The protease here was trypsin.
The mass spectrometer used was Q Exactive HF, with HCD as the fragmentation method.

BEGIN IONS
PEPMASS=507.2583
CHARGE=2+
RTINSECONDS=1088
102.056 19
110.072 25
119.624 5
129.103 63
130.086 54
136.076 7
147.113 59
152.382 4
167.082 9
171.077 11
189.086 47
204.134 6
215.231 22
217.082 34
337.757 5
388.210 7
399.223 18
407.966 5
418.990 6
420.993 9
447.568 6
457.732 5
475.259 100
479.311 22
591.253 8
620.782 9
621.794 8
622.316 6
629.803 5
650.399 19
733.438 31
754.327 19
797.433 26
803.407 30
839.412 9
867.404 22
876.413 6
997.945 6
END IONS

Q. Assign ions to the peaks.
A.
y1+ 147.113
y5+ 650.399
y6+ 797.433
y6++ 399.223
b2+ 217.082
b5+ 591.253
b7+ 867.404
y1-H2O+ 129.103
y1-NH3+ 130.086
y6-CH4SO+ 733.438
b7-CH4SO+ 803.407
a2+ 189.086
a7+ 839.412
precursor-CH4SO++ 475.259
imm. E 102.056
imm. Y 136.076

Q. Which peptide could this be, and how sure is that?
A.
1. SEM[Oxidation]ARYLK	0.99

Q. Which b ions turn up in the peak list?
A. b2, b5 and b7.